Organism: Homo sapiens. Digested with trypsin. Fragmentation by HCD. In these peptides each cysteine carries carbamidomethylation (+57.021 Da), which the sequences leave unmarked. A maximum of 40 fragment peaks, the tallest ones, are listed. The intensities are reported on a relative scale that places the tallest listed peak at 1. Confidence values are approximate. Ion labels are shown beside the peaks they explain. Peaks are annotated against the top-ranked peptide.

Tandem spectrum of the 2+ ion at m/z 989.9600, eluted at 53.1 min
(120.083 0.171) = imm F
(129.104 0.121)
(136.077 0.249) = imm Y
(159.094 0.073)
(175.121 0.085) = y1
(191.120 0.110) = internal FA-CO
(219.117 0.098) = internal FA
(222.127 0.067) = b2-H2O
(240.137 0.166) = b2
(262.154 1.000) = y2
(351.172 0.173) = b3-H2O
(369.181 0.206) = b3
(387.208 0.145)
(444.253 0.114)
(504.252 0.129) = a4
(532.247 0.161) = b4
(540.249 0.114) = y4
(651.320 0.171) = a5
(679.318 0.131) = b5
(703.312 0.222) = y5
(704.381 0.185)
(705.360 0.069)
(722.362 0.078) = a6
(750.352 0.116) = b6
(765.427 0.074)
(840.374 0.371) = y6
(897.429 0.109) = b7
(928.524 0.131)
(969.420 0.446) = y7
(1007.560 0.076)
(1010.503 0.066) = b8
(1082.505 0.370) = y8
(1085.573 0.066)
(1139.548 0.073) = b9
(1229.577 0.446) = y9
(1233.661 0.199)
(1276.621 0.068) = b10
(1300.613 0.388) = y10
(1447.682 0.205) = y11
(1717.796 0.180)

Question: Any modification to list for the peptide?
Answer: Yes, the following: cyclisation to pyroglutamate on the N-terminus.

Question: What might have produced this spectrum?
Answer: [Gln->pyro-Glu]-QKEYFAFIEHYYDSR [confident]

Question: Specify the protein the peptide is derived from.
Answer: TBC1 domain family member 22A (TBC1D22A, Q8WUA7), residues 254 to 268.